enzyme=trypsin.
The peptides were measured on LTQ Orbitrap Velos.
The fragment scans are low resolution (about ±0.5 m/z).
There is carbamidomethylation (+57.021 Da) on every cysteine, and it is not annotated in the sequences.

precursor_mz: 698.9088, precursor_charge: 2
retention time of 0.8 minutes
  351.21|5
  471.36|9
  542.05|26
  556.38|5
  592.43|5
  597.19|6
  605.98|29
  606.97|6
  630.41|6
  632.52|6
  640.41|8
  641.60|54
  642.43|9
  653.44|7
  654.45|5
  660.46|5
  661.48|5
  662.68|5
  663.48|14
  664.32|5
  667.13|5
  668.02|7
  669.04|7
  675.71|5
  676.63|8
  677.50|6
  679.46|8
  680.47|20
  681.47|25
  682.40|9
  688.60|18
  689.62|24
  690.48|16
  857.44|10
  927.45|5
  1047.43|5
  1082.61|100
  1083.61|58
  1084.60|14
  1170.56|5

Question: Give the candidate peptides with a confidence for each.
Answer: DAKPQGGIGLLTVK
Confidence: 99%

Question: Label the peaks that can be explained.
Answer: 630.41 y6; 857.44 y9; 1082.61 y11; 542.05 y11 2+; 605.98 y12 2+; 641.60 y13 2+; 597.19 b6; 556.38 y5-NH3; 689.62 prec-H2O 2+; 1083.61 y11 iso1